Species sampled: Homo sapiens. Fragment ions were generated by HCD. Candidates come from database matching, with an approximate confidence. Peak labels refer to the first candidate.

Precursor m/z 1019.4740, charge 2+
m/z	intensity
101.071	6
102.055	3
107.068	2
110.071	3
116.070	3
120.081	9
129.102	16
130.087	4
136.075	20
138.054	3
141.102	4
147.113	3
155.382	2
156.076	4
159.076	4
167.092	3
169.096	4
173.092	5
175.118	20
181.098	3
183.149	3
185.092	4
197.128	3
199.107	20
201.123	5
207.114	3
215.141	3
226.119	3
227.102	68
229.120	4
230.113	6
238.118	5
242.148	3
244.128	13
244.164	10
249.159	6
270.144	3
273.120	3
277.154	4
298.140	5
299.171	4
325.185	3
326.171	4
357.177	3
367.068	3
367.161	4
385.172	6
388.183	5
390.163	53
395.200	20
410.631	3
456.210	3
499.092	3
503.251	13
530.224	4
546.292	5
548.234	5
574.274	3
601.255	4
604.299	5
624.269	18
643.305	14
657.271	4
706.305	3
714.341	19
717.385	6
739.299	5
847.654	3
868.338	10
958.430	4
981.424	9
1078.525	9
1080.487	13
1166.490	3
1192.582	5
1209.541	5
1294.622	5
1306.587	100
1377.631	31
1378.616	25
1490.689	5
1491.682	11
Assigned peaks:
175.118: y1 +R
395.200: y3 +YG
624.269: y5 +ND
739.299: y6 +D
868.338: y7 +E
981.424: y8 +L
1080.487: y9 +V
1209.541: y10 +E
1306.587: y11 +P
1377.631: y12 +A
1490.689: y13 +L
159.076: b2 +GT
385.172: b4 +PE
548.234: b5 +Y
238.118: b3-H2O
367.161: b4-H2O
530.224: b5-H2O
643.305: b6-H2O
714.341: b7-H2O
357.177: a4
141.102: AP-CO internal
169.096: AP internal
181.098: TP-H2O internal
199.107: TP internal
227.102: PE internal
249.159: YL-CO internal
277.154: YL internal
298.140: APE internal
326.171: PEV internal
390.163: PEY internal
503.251: PEYL internal
102.055: imm. E
136.075: imm. Y
Ranked matches:
1. GTPEYLAPEVLEDNDYGR: almost certain
Precursor error: +0.4 ppm
Cleavages seen: 13 of 17